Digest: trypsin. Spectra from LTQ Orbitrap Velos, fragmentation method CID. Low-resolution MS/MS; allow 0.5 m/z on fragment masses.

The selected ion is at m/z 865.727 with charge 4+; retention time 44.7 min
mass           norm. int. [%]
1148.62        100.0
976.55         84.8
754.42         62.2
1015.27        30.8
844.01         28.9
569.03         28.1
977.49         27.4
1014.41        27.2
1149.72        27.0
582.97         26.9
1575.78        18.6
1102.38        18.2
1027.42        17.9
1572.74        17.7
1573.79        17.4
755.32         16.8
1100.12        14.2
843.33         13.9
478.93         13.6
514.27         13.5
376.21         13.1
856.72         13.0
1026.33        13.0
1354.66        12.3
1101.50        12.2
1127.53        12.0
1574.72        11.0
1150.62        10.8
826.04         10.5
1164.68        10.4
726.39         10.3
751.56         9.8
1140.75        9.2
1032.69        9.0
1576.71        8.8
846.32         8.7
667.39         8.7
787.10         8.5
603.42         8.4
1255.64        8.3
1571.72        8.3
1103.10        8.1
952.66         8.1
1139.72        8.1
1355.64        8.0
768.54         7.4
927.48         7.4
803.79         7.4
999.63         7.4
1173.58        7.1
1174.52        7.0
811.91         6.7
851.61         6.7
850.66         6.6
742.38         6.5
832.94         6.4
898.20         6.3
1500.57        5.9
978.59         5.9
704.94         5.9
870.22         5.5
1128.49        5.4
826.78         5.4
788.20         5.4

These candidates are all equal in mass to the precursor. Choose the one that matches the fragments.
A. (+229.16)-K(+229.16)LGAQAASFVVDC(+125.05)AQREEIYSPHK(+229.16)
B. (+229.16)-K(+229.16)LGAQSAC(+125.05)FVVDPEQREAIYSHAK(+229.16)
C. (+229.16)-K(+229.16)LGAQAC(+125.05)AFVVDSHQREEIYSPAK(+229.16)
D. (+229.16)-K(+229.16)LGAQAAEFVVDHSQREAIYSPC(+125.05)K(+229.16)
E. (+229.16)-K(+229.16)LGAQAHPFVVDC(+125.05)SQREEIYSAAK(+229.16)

Chosen: E ((+229.16)-K(+229.16)LGAQAHPFVVDC(+125.05)SQREEIYSAAK(+229.16)).

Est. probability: 99%
Labelled peaks: y1 = 376.21; b5++ = 478.93; b6++ = 514.27; b7++ = 582.97; b9++ = 704.94; b10++ = 754.42; y5 = 768.54; y12++ = 870.22; b19+++ = 898.20; y13++ = 927.48; b20+++ or y23-H2O+++ = 952.66; y14++ = 976.55; y15++ = 1026.33; y16++ = 1100.12; y8 = 1139.72; y17++ = 1148.62; b7 = 1164.68